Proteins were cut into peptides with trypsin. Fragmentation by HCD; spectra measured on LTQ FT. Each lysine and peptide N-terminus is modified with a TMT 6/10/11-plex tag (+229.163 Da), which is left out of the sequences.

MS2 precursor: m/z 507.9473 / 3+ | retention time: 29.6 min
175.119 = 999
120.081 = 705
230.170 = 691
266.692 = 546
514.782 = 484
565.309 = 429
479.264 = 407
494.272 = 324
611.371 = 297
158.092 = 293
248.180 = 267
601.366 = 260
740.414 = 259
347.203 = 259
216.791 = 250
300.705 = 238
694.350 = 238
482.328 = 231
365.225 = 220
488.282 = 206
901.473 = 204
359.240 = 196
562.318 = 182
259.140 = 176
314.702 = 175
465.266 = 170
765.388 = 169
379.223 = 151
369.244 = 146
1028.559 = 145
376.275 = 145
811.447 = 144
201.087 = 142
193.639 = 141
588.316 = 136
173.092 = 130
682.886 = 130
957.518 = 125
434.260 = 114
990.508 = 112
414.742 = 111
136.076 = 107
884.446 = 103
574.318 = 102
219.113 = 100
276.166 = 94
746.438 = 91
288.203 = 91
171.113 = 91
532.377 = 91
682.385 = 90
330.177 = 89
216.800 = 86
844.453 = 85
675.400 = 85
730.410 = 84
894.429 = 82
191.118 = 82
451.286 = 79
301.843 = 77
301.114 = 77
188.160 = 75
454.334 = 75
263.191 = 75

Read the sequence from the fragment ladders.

The precursor's neutral mass is 1520.820 Da, given m/z 507.9473 and charge 3+.

y series, C-terminal end first, starting from the mass of water plus a proton (19.018):
y1 175.119: +156.101 = R
y2 276.166: +101.047 = T
y3 347.203: +71.037 = A
y4 494.272: +147.069 = F
y5 565.309: +71.037 = A
y6 694.350: +129.041 = E
y7 765.388: +71.038 = A
y8 894.429: +129.041 = E
From the last y ion up to MH+: 627.40 = an unread stretch

b series, read from the N-terminus, beginning at a proton (1.007):
b(n) 957.518: +956.511 = an unread stretch
b(n) 1028.559: +71.041 = A

These singly charged ions give only part of the sequence: <gap 627.40>EAEAFATR.

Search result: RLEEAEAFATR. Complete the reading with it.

627.40: [TMT6plex]-RLE, 627.391 by calculation
The whole peptide comes to 1520.815 Da, against 1520.820 measured.

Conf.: firm
Assignments: 175.119 y1 +R; 276.166 y2 +T; 347.203 y3 +A; 494.272 y4 +F; 565.309 y5 +A; 694.350 y6 +E; 765.388 y7 +A; 894.429 y8 +E; 193.639 b1^2 +R; 314.702 b3^2 +LE; 379.223 b4^2 +E; 414.742 b5^2 +A; 957.518 b6 +E; 479.264 b6^2; 1028.559 b7 +A; 514.782 b7^2; 588.316 b8^2 +F; 158.092 y1-17; 259.140 y2-17; 330.177 y3-17; 482.328 b2-17; 611.371 b3-17; 740.414 b4-17; 811.447 b5-17; 173.092 AT internal; 191.118 AF-28 internal; 201.087 EA internal; 219.113 AF internal; 120.081 Imm-F; 230.170 intact tag